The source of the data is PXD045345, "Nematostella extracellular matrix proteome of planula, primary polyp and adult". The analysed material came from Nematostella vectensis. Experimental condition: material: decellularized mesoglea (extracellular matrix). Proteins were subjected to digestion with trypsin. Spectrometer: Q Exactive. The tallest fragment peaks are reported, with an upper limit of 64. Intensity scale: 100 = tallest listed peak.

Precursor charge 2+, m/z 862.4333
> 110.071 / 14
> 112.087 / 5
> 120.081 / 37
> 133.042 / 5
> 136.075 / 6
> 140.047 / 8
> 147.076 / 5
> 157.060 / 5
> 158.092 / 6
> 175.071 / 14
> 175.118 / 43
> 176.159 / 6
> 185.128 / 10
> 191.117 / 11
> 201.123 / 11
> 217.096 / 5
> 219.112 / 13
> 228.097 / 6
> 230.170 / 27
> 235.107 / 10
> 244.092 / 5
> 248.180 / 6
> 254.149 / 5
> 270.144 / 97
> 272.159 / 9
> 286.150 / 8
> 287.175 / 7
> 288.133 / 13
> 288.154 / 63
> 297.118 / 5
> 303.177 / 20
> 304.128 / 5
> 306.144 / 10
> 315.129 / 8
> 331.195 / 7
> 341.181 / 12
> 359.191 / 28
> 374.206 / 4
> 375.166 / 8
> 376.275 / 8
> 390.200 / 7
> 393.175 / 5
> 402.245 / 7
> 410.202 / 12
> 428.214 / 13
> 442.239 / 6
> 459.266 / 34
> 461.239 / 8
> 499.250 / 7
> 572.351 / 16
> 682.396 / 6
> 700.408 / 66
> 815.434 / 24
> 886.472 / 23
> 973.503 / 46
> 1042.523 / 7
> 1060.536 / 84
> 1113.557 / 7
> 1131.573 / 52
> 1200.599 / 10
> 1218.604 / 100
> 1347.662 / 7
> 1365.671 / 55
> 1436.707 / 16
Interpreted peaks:
mz,ion
175.118,y1
303.177,y2
402.245,y3
459.266,y4
572.351,y5
700.408,y6
815.434,y7
886.472,y8
973.503,y9
1060.536,y10
1131.573,y11
1218.604,y12
1365.671,y13
1436.707,y14
175.071,b2
288.154,b3
359.191,b4
158.092,y1-NH3
286.150,y2-NH3
442.239,y4-NH3
1042.523,y10-H2O
1113.557,y11-H2O
1200.599,y12-H2O
1347.662,y13-H2O
157.060,b2-H2O
270.144,b3-H2O
341.181,b4-H2O
147.076,a2
331.195,a4
185.128,internal-LA
191.117,internal-AF-CO
201.123,internal-SL
217.096,internal-FS-H2O
219.112,internal-AF
235.107,internal-FS
244.092,internal-DQ
254.149,internal-SLA-H2O
272.159,internal-SLA
288.133,internal-AFS-H2O
306.144,internal-AFS
315.129,internal-ADQ
393.175,internal-FSAS
428.214,internal-ADQL
112.087,imm R-NH3
120.081,imm F
What it could be:
  SSLAFSASSADQLGVQR [very high]
Mods: none
Matched intensity: 87%
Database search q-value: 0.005
Protein match: Uncharacterized protein (NEMVEDRAFT_v1g207976, A7S7G8)
Protein positions: 272-288
Protein's organism: Nematostella vectensis
Residues the ladder does not order: none